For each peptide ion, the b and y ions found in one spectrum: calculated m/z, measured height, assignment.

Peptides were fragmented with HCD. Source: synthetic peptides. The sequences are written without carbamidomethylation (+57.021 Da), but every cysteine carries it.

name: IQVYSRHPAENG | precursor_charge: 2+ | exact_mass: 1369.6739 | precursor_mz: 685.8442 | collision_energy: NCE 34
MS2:
[1129.538,100] "y10"
[1030.470,52] "y9"
[884.474,30] "b7"
[867.407,41] "y8"
[747.415,29] "b6"
[591.314,27] "b5"
[591.307,27] "b10++"
[565.273,19] "y10++"
[526.785,18] "b9++"
[487.215,25] "y5"
[341.218,17] "b3"
[242.150,99] "b2"
$$$$

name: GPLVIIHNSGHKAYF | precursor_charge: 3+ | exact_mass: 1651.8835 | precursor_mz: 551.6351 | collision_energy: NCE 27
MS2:
[1173.580,1] "y10"
[1060.496,5] "y9"
[923.437,9] "y8"
[809.394,3] "y7"
[749.912,67] "y13++"
[744.410,7] "b14++"
[722.362,4] "y6"
[693.370,100] "y12++"
[665.341,2] "y5"
[662.878,5] "b13++"
[643.836,86] "y11++"
[627.359,3] "b12++"
[593.402,1] "b6"
[587.294,35] "y10++"
[530.752,29] "y9++"
[528.282,5] "y4"
[480.318,5] "b5"
[462.222,3] "y8++"
[422.756,1] "b8++"
[405.201,1] "y7++"
[400.187,1] "y3"
[367.234,15] "b4"
[365.734,1] "b7++"
[361.685,1] "y6++"
[333.174,1] "y5++"
[329.150,10] "y2"
[268.166,41] "b3"
[166.086,11] "y1"
[155.081,56] "b2"
$$$$

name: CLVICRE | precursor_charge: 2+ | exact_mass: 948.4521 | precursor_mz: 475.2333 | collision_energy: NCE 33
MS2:
[789.429,14] "y6"
[676.345,100] "y5"
[577.276,66] "y4"
[486.274,3] "b4"
[464.192,23] "y3"
[401.707,1] "b6++"
[373.190,14] "b3"
[304.162,5] "y2"
[274.122,33] "b2"
[148.060,8] "y1"
$$$$

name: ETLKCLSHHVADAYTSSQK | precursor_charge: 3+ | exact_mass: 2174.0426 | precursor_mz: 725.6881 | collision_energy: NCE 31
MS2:
[1206.575,9] "y11"
[1069.516,43] "y10"
[972.983,13] "y17++"
[970.448,100] "y9"
[969.482,37] "b8"
[950.947,5] "b17++"
[916.441,35] "y16++"
[907.431,4] "b16++"
[899.411,34] "y8"
[852.394,36] "y15++"
[813.391,10] "b14++"
[784.384,27] "y7"
[772.379,4] "y14++"
[731.859,16] "b13++"
[715.837,8] "y13++"
[713.346,5] "y6"
[696.340,19] "b12++"
[672.321,10] "y12++"
[638.827,15] "b11++"
[632.307,5] "b5"
[603.791,56] "y11++"
[603.308,29] "b10++"
[553.774,37] "b9++"
[550.283,16] "y5"
[485.245,4] "b8++"
[449.235,17] "y4"
[373.199,4] "b6++"
[362.203,14] "y3"
[344.182,3] "b3"
[275.171,9] "y2"
[231.098,13] "b2"
[147.113,23] "y1"
$$$$

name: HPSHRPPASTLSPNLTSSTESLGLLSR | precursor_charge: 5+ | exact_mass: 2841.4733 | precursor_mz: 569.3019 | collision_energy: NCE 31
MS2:
[1062.579,2] "y10"
[975.547,2] "y9"
[874.499,4] "y8"
[847.442,3] "b16++"
[796.918,14] "b15++"
[787.923,4] "y15++"
[745.457,17] "y7"
[740.376,41] "b14++"
[658.425,9] "y6"
[634.828,43] "b12++"
[625.833,25] "y12++"
[615.311,4] "b5"
[591.312,13] "b11++"
[565.297,9] "b16+++"
[545.341,100] "y5"
[534.770,6] "b10++"
[531.615,7] "b15+++"
[493.920,4] "b14+++"
[488.319,15] "y4"
[484.246,1] "b9++"
[375.235,39] "y3"
[329.716,1] "y6++"
[262.151,19] "y2"
[244.663,1] "y4++"
[235.119,18] "b2"
[188.121,1] "y3++"
[175.119,11] "y1"
$$$$

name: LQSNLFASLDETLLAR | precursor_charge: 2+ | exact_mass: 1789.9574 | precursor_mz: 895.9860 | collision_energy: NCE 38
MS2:
[1549.822,9] "y14"
[1462.790,5] "y13"
[1348.747,9] "y12"
[1235.663,63] "y11"
[1088.595,83] "y10"
[1017.557,71] "y9"
[930.525,34] "y8"
[817.441,58] "y7"
[702.414,100] "y6"
[573.372,54] "y5"
[472.324,23] "y4"
[443.225,8] "b4"
[359.240,31] "y3"
[246.156,35] "y2"
[242.150,7] "b2"
[175.119,87] "y1"
$$$$

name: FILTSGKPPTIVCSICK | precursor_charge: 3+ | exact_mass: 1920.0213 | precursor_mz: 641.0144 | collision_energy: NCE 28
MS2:
[1446.744,1] "y13"
[1174.596,82] "y10"
[1155.677,1] "b11"
[1077.543,9] "y9"
[1042.593,1] "b10"
[980.490,2] "y8"
[887.484,5] "y16++"
[879.443,3] "y7"
[830.942,100] "y15++"
[774.400,51] "y14++"
[766.359,11] "y6"
[747.440,1] "b7"
[723.876,26] "y13++"
[680.360,9] "y12++"
[667.290,12] "y5"
[651.849,4] "y11++"
[587.802,43] "y10++"
[578.342,1] "b11++"
[562.324,1] "b5"
[539.275,1] "y9++"
[507.260,5] "y4"
[475.292,3] "b4"
[420.228,2] "y3"
[383.683,2] "y6++"
[374.244,7] "b3"
[334.149,1] "y5++"
[307.143,13] "y2"
[261.160,67] "b2"
[147.113,3] "y1"
$$$$

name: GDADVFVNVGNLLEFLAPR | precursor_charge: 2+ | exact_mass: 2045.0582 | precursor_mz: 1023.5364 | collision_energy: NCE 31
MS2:
[1687.953,2] "y15"
[1588.885,33] "y14"
[1441.816,39] "y13"
[1342.748,79] "y12"
[1228.705,28] "y11"
[1201.585,1] "b12"
[1129.636,100] "y10"
[1072.615,13] "y9"
[958.572,10] "y8"
[917.436,5] "b9"
[845.488,21] "y7"
[818.368,4] "b8"
[732.404,20] "y6"
[704.325,6] "b7"
[605.257,19] "b6"
[603.361,32] "y5"
[458.188,31] "b5"
[456.293,11] "y4"
[359.120,39] "b4"
[343.209,35] "y3"
[272.172,46] "y2"
[244.093,12] "b3"
[175.119,11] "y1"
[173.056,7] "b2"
$$$$

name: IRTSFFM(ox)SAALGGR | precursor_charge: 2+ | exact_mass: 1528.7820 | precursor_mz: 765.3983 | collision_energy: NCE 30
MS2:
[1355.678,23] "b13"
[1260.604,63] "y12"
[1241.635,21] "b11"
[1159.556,39] "y11"
[1128.551,39] "b10"
[1072.524,26] "y10"
[925.456,47] "y9"
[778.388,23] "y8"
[752.409,29] "b6"
[708.856,19] "y13++"
[631.352,59] "y7"
[630.806,18] "y12++"
[605.341,21] "b5"
[544.320,50] "y6"
[473.283,23] "y5"
[402.246,16] "y4"
[371.240,20] "b3"
[289.162,42] "y3"
[270.192,51] "b2"
[175.119,100] "y1"
$$$$

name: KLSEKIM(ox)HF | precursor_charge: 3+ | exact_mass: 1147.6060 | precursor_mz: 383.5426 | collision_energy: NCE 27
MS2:
[907.434,10] "y7"
[846.475,1] "b7"
[820.402,8] "y6"
[691.360,12] "y5"
[586.356,6] "b5"
[563.265,23] "y4"
[510.763,100] "y8++"
[492.271,19] "b8++"
[458.261,9] "b4"
[454.221,91] "y7++"
[450.181,24] "y3"
[410.705,7] "y6++"
[350.224,1] "b6++"
[346.183,13] "y5++"
[329.218,2] "b3"
[303.145,26] "y2"
[282.136,6] "y4++"
[242.186,5] "b2"
[166.086,47] "y1"
$$$$

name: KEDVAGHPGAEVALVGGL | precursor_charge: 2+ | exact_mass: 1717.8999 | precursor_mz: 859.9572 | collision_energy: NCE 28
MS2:
[1374.701,6] "b14"
[1346.743,2] "y15"
[1261.617,8] "b13"
[1247.674,2] "y14"
[1190.580,5] "b12"
[1176.637,1] "y13"
[1091.512,4] "b11"
[982.557,8] "y11"
[962.469,3] "b10"
[891.432,1] "b9"
[834.410,1] "b8"
[794.410,11] "b17++"
[765.899,12] "b16++"
[737.388,66] "b15++"
[687.854,86] "b14++"
[631.312,100] "b13++"
[600.299,3] "b6"
[595.794,25] "b12++"
[546.259,14] "b11++"
[543.277,2] "b5"
[529.334,2] "y6"
[481.738,1] "b10++"
[472.240,2] "b4"
[458.297,4] "y5"
[373.172,4] "b3"
[345.213,11] "y4"
[258.145,1] "b2"
[246.145,7] "y3"
[189.123,6] "y2"
[132.102,4] "y1"
$$$$

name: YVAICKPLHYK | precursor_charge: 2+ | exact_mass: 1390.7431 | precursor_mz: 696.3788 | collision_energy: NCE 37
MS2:
[1129.619,34] "y9"
[1058.582,17] "y8"
[945.497,36] "y7"
[785.467,19] "y6"
[657.372,85] "y5"
[614.847,4] "y10++"
[565.313,11] "y9++"
[560.319,4] "y4"
[473.265,10] "b8++"
[473.252,10] "y7++"
[447.235,40] "y3"
[334.176,45] "b3"
[310.176,31] "y2"
[263.139,100] "b2"
[147.113,15] "y1"
$$$$

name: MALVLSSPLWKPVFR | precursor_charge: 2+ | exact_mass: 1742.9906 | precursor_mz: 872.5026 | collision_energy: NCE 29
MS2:
[1541.920,1] "y13"
[1428.836,12] "y12"
[1329.768,62] "y11"
[1226.697,1] "b11"
[1216.684,84] "y10"
[1129.652,43] "y9"
[1098.602,1] "b10"
[1042.620,94] "y8"
[945.567,5] "y7"
[912.522,1] "b9"
[832.483,13] "y6"
[806.982,6] "y14++"
[799.438,1] "b8"
[771.464,10] "y13++"
[714.922,18] "y12++"
[702.385,6] "b7"
[665.388,19] "y11++"
[646.404,22] "y5"
[615.353,5] "b6"
[608.846,11] "y10++"
[565.329,7] "y9++"
[528.321,12] "b5"
[521.813,11] "y8++"
[518.309,49] "y4"
[421.256,1] "y3"
[415.237,49] "b4"
[322.187,3] "y2"
[316.169,100] "b3"
[203.085,38] "b2"
[175.119,8] "y1"
$$$$